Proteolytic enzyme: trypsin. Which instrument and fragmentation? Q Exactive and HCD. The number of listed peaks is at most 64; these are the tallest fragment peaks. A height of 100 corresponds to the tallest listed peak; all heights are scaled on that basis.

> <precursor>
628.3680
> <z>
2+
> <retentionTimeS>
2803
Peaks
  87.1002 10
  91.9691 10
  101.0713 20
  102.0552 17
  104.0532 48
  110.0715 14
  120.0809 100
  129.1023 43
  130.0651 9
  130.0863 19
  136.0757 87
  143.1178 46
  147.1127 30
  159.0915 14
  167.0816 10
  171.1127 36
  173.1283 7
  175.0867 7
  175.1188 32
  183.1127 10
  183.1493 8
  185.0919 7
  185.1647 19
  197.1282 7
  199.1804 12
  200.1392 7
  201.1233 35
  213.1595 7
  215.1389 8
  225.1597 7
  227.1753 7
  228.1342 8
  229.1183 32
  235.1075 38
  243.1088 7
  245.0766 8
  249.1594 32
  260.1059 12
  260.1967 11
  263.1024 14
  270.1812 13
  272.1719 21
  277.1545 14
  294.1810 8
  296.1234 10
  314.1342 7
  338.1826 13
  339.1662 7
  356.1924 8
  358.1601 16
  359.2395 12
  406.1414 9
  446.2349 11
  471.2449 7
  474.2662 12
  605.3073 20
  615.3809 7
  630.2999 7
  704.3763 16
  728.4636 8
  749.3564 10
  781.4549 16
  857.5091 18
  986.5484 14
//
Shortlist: {"GLVEELNQILK": "99%"}
Error: +2.5 ppm
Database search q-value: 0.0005
Stretches of unproven order: G1-L2, N7-I9
Annotated peaks:
101.0713	imm. Q
102.0552	imm. E
129.1023	y1-H2O
130.0863	y1-NH3
143.1178	a2
147.1127	y1
171.1127	b2
260.1967	y2
270.1812	b3
615.3809	y5
728.4636	y6
857.5091	y7
986.5484	y8